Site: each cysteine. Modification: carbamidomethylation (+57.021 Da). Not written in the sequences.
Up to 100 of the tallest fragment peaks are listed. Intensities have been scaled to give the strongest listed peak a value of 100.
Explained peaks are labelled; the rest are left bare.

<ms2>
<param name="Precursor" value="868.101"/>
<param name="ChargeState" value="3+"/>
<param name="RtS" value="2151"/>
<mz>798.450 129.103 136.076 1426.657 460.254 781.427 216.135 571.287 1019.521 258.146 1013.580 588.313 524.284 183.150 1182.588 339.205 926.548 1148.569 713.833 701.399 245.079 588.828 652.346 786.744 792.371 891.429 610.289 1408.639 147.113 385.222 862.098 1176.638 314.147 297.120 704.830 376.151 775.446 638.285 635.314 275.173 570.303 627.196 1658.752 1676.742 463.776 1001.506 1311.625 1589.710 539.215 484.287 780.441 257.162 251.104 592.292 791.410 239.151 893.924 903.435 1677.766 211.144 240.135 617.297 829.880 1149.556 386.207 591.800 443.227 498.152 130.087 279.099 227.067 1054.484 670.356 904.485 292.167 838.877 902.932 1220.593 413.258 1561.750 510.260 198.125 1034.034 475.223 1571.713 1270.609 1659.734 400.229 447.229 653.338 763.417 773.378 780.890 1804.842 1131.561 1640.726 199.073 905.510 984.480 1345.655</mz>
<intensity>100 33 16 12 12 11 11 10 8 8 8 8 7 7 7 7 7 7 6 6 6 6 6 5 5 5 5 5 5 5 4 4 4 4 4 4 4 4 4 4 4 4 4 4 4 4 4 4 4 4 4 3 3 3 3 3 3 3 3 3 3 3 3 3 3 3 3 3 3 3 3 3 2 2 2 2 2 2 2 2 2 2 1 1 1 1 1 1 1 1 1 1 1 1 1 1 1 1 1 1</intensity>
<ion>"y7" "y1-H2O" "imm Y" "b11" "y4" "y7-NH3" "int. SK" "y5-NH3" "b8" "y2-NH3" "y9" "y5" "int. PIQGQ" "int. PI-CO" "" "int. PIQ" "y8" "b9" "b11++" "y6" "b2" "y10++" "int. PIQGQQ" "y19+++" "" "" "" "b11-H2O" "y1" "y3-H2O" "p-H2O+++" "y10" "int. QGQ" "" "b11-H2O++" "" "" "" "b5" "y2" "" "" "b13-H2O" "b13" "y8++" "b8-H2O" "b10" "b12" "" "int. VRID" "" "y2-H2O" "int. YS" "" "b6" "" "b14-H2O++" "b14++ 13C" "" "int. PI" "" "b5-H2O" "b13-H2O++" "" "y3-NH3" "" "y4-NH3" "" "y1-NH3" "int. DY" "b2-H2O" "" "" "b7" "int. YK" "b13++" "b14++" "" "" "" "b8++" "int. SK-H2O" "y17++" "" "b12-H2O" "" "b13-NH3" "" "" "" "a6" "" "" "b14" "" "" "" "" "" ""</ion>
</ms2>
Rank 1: EDYKVRIDEYDYSKPIQGQQK [99%]
Modified residues: none; Chemical formula: C115H176N30O39; Calculated monoisotopic mass: 2601.2711 Da; Source protein: Succinate dehydrogenase [ubiquinone] flavoprotein subunit, mitochondrial (SDHA, P31040); Residues: 595-615; Measured neutral mass: 2601.281 Da; Residues whose order the peaks leave open: E1-D2, Y3-K4, G18-Q19

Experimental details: In terms of species, the sample is from Homo sapiens. The sample was digested using trypsin. For these spectra the fragmentation method was HCD.